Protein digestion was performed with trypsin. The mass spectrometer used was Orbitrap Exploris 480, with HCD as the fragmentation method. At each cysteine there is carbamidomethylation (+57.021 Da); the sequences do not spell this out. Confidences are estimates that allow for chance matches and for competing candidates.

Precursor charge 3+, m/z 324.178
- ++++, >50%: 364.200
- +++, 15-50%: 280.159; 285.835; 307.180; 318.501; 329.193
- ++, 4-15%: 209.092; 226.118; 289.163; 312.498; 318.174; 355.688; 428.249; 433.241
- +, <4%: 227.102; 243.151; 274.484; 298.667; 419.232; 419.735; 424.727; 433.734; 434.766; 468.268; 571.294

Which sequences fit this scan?
DKNQRPGR [confident]

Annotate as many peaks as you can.
b2-H2O = 226.12, b2-NH3 = 227.10, y4²⁺ = 243.15, y7³⁺ = 285.84, y5-NH3²⁺ = 298.67, y5²⁺ = 307.18, parent-H2O³⁺ = 318.17, parent-NH3³⁺ = 318.50, y3 = 329.19, y6-NH3²⁺ = 355.69, y6²⁺ = 364.20, y7-NH3²⁺ = 419.74, y7²⁺ = 428.25, y4-NH3 = 468.27